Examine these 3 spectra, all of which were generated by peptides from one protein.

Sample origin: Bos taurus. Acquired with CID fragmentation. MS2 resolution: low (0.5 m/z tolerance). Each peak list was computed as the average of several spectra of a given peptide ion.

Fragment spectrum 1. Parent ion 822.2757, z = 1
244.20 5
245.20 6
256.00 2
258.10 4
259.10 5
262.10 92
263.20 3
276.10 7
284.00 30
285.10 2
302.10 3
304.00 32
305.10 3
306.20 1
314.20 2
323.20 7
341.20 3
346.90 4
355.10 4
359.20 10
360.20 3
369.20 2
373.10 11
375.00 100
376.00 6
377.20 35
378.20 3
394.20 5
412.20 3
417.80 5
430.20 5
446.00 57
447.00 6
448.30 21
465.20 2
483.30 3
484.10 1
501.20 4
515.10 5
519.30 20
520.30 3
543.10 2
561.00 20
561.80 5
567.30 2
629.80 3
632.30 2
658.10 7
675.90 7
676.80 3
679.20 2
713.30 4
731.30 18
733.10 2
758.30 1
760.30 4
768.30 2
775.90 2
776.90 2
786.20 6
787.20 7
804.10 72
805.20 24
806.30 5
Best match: C[Pyro-carbamidomethyl]C[Carbamidomethyl]AADDK - secure
Assignments: y2+ = 262.10; b2+ = 304.00; y3-H2O+ = 359.20; y3-H2O+ M+1 = 360.20; b3+ = 375.00; b3+ M+1 = 376.00; y3+ = 377.20; y3+ M+1 = 378.20; b4+ = 446.00; b4+ M+1 = 447.00; y4+ = 448.30; y5+ = 519.30; y5+ M+1 = 520.30; b5+ = 561.00; parent-H2O+ = 804.10

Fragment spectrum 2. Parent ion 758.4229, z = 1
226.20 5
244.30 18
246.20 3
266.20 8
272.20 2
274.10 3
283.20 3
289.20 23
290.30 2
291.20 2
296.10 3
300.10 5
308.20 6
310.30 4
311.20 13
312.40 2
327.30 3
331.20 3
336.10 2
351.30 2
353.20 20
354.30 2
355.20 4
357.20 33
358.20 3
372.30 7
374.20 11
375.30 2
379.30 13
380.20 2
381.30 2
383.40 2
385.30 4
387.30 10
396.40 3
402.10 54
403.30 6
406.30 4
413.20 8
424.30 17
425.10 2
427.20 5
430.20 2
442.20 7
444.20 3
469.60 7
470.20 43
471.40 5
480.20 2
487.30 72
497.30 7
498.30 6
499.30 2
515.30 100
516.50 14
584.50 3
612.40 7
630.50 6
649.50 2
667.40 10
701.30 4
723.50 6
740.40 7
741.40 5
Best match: GAC[Carbamidomethyl]LLPK - secure
Assignments: y2+ = 244.30; b3+ = 289.20; y3+ = 357.20; y3+ M+1 = 358.20; a4+ = 374.20; b4+ = 402.10; b4+ M+1 = 403.30; y4+ = 470.20; y4+ M+1 = 471.40; a5+ = 487.30; b5+ = 515.30

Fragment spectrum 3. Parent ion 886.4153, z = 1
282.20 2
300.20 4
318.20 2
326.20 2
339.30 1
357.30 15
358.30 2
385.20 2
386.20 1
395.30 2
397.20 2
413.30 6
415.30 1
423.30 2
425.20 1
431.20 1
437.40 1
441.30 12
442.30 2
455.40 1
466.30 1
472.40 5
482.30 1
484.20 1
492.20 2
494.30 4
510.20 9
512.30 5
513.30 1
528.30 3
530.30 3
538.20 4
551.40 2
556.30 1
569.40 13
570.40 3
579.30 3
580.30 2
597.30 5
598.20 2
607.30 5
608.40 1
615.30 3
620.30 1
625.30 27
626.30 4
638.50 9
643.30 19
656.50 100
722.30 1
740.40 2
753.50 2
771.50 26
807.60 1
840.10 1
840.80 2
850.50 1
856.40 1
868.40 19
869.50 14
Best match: DDSPDLPK - secure
Assignments: y3+ = 357.30; y3+ M+1 = 358.30; y4+ = 472.40; b5-H2O+ = 512.30; b5-H2O+ M+1 = 513.30; y5+ = 569.40; y5+ M+1 = 570.40; b6-H2O+ = 625.30; b6-H2O+ M+1 = 626.30; y6-H2O+ = 638.50; b6+ = 643.30; y6+ = 656.50; y7+ = 771.50

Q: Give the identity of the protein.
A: Albumin (ALB, P02769).

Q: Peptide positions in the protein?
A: DDSPDLPK (131-138), GACLLPK (198-204), CCAADDK (581-587).

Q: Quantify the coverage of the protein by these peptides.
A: Covered: 22 of 607 residues = 4%.